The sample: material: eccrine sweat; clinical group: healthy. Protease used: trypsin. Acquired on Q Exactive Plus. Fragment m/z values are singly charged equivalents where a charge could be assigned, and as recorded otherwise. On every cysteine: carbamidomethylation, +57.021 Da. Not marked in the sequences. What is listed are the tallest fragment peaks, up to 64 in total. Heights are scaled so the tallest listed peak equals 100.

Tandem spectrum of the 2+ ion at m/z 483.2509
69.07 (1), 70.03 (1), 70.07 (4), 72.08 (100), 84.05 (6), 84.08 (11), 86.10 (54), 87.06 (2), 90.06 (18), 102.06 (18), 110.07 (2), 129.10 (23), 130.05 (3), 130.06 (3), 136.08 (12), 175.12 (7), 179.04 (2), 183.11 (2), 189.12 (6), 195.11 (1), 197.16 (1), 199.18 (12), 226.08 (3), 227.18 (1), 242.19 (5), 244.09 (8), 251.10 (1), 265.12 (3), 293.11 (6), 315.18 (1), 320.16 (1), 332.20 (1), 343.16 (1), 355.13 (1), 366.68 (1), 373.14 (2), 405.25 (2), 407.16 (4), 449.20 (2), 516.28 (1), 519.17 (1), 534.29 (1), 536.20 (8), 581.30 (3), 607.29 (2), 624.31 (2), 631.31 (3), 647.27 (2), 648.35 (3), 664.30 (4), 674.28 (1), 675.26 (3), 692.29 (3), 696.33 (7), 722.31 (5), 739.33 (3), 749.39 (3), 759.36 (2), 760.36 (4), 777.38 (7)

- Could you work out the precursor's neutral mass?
  By the relation M = (m/z − 1.00728) × 2, M is 964.487 Da.

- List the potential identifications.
  LKYENEVA
Probability correct: 99%

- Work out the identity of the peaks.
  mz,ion
72.08,imm. V
86.10,imm. L/I
102.06,imm. E
90.06,y1
136.08,imm. Y
84.08,imm. K-NH3
244.09,internal EN
536.20,internal YENE
777.38,b6
84.05,imm. E-H2O
189.12,y2
293.11,internal YE
242.19,b2
407.16,internal YEN
760.36,b6-NH3
226.08,internal EN-H2O
749.39,a6
265.12,internal YE-CO
631.31,b5-NH3
405.25,b3
373.14,internal ENE
87.06,imm. N
759.36,b6-H2O
343.16,internal NEV
534.29,b4
355.13,internal ENE-H2O
516.28,b4-H2O

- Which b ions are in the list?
  b2, b3, b4 and b6.

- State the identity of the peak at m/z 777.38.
  You are looking at b6 at m/z 777.38, which corresponds to the first 6 residues (LKYENE), charge 1+.

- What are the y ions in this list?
  y1 and y2.